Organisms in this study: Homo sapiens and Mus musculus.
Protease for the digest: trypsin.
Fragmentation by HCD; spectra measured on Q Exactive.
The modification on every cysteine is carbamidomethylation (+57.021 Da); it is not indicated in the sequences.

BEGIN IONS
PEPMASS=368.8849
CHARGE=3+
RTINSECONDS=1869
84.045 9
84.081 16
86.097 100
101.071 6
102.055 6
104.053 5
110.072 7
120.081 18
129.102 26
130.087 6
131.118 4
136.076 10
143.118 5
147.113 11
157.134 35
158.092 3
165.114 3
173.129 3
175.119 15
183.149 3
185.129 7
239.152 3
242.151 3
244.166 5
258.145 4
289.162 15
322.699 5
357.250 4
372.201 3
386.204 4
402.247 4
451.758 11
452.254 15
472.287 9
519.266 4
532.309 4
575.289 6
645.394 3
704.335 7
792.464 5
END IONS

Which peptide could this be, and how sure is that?
ALQFLKEQK
ID confidence: confident
Alternatives: none

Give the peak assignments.
y1 147.113, y4 532.309, y5 645.394, y6 792.464, b2 185.129, y1-18 129.102, y1-17 130.087, y2-17 258.145, y3-18 386.204, y7-18^2 451.758, y7-17^2 452.254, a2 157.134, int(LQ) 242.151, imm. E-18 84.045, imm. K-17 84.081, imm. L/I 86.097, imm. Q 101.071, imm. E 102.055, imm. F 120.081

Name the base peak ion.
The annotation at m/z 86.097 is imm. L/I, which stands for the immonium ion of leucine or isoleucine.